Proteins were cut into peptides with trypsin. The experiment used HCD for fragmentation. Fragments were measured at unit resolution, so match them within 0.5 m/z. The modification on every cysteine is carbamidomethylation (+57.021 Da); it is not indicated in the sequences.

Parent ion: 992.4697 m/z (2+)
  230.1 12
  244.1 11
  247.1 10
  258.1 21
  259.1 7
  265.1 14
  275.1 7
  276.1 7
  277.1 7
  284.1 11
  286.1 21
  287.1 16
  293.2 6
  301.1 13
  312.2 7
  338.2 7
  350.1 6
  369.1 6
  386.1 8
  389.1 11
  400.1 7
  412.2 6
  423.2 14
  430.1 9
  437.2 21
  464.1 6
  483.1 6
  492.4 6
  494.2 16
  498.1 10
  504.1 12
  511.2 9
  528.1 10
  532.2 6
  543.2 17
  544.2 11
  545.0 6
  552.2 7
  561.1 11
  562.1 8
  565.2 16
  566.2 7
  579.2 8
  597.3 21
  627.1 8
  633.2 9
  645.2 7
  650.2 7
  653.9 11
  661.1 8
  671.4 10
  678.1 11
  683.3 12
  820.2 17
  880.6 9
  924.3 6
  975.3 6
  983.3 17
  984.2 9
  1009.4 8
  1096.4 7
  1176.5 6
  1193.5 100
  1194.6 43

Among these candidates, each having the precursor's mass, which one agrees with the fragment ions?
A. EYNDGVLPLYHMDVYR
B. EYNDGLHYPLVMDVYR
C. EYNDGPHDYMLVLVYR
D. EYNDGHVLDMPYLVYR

A, EYNDGVLPLYHMDVYR.

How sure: confident, 99%
Peak annotations:
- a2, 265.1
- b2-H2O, 275.1
- b2, 293.2
- y2, 338.2
- b3-H2O, 389.1
- y3, 437.2
- a4, 494.2
- b4-H2O, 504.1
- y4, 552.2
- b5-H2O, 561.1
- b5, 579.2
- y9 2+, 597.3
- a6, 650.2
- y10 2+, 653.9
- b6-NH3, 661.1
- b6, 678.1
- y5, 683.3
- y6, 820.2
- y7, 983.3
- y7 13C, 984.2
- y8, 1096.4
- y9-NH3, 1176.5
- y9, 1193.5
- y9 13C, 1194.6